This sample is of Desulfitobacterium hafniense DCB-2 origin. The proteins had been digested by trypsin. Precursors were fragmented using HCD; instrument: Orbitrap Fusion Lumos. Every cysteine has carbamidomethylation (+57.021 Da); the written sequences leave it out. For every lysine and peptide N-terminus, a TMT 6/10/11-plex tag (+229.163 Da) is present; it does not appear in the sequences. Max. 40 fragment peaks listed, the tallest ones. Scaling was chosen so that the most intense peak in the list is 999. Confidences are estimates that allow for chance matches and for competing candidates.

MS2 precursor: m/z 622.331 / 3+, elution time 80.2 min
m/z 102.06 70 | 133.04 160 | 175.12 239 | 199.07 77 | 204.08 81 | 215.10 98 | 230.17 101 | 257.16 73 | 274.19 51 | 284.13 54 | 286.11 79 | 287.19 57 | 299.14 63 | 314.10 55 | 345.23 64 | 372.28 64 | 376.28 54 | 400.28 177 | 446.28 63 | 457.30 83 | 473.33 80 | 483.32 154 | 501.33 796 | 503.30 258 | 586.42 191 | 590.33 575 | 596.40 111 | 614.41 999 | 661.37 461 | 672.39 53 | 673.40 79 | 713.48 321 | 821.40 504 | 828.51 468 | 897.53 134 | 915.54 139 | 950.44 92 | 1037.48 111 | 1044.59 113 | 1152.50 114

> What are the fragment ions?
175.12 is y1 +R; 274.19 is y2 +V; 345.23 is y3 +A; 446.28 is y4 +T; 503.30 is y5 +G; 590.33 is y6 +S; 661.37 is y7 +A; 821.40 is y8 +C; 950.44 is y9 +E; 1037.48 is y10 +S; 1152.50 is y11 +D; 287.19 is b1 +G; 400.28 is b2 +L; 501.33 is b3 +T; 614.41 is b4 +I; 713.48 is b5 +V; 828.51 is b6 +D; 915.54 is b7 +S; 1044.59 is b8 +E; 257.16 is y2-NH3; 483.32 is b3-H2O; 596.40 is b4-H2O; 897.53 is b7-H2O; 372.28 is a2; 473.33 is a3; 586.42 is a4; 215.10 is internal VD; 102.06 is imm. E; 133.04 is imm. C(cam); 230.17 is cleaved tag

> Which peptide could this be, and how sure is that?
GLTIVDSECASGTAVR
Certainty: secure, 99%

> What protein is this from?
Cobyrinic acid ac-diamide synthase (Dhaf_1984, B8FRA9), residues 260 to 275.

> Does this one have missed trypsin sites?
Zero missed sites.